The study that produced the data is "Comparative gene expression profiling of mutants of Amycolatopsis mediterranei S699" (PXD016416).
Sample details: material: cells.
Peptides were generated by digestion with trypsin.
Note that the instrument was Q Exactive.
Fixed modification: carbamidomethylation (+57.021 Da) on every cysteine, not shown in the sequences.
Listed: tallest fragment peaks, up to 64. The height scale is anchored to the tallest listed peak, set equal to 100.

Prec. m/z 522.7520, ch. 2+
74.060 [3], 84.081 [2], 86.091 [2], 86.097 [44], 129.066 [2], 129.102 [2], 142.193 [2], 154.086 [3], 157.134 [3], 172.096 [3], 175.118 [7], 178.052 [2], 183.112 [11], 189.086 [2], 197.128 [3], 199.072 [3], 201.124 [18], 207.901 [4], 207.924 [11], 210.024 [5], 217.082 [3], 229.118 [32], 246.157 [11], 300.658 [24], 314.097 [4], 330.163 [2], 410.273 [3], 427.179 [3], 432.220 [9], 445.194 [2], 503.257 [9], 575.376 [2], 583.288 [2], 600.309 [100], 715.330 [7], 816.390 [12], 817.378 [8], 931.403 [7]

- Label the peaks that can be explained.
  T immonium at 74.060, L/I immonium at 86.097, int(AG) at 129.066, y1 at 175.118, int(DT-28) at 189.086, int(DT-18) at 199.072, a2 at 201.124, int(DT) at 217.082, b2 at 229.118, y2 at 246.157, y6^2 at 300.658, b3 at 330.163, b4-18 at 427.179, y4 at 432.220, b4 at 445.194, y5 at 503.257, y6-17 at 583.288, y6 at 600.309, y7 at 715.330, y8 at 816.390, y9 at 931.403

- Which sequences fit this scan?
  1. LDTDPAGEAR, probability 0.99

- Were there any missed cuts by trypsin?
  No missed cleavages.

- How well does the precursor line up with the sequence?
  A theoretical m/z of 522.7515 puts the error at +1.0 ppm.